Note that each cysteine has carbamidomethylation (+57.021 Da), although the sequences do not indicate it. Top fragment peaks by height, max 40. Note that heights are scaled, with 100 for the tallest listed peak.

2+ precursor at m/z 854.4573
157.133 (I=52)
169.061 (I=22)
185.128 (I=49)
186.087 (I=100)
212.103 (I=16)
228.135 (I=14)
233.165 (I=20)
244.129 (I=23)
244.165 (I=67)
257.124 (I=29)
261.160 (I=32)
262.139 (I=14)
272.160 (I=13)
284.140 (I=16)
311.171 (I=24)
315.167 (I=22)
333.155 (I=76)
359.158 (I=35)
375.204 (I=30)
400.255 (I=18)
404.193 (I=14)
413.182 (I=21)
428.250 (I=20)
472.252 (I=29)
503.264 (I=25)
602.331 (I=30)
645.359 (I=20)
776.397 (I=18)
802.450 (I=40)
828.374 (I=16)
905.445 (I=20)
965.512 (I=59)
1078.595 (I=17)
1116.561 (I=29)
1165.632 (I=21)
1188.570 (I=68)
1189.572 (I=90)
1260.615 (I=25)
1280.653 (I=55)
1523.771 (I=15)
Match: ALSGVDSLYSIVQMPK (prob. 90%)
PTMs: none; Chemical formula: C76H126N18O24S; Matched intensity: 46%; Bonds covered: 11 of 15; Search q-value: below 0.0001; Species: Ruegeria pomeroyi
Peak assignments:
157.133 (I=52) (a2)
169.061 (I=22) (?)
185.128 (I=49) (b2)
186.087 (I=100) (?)
212.103 (I=16) (?)
228.135 (I=14) (?)
233.165 (I=20) (?)
244.129 (I=23) (internal SGV)
244.165 (I=67) (y2)
257.124 (I=29) (?)
261.160 (I=32) (?)
262.139 (I=14) (?)
272.160 (I=13) (b3)
284.140 (I=16) (?)
311.171 (I=24) (b4-H2O)
315.167 (I=22) (?)
333.155 (I=76) (?)
359.158 (I=35) (internal SGVD)
375.204 (I=30) (y3)
400.255 (I=18) (a5)
404.193 (I=14) (?)
413.182 (I=21) (?)
428.250 (I=20) (b5)
472.252 (I=29) (?)
503.264 (I=25) (y4)
602.331 (I=30) (y5)
645.359 (I=20) (?)
776.397 (I=18) (?)
802.450 (I=40) (y7)
828.374 (I=16) (?)
905.445 (I=20) (?)
965.512 (I=59) (y8)
1078.595 (I=17) (y9)
1116.561 (I=29) (?)
1165.632 (I=21) (y10)
1188.570 (I=68) (?)
1189.572 (I=90) (?)
1260.615 (I=25) (?)
1280.653 (I=55) (y11)
1523.771 (I=15) (y14)
Probable co-eluting peptide: GQFLAPWEMGNIVDK (2+), giving b2 186.087 | y2 262.139 | b3 333.155 | y6 645.359 | y7 776.397 | y8 905.445 | y10 1188.570

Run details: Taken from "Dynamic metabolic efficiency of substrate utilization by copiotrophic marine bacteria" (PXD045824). Species in the dataset: Alteromonas macleodii and Ruegeria pomeroyi DSS-3. Recorded for this sample: strain: DSS-3; material: cells; medium: acetate. The protease used was trypsin. The peptides were measured on Orbitrap Fusion.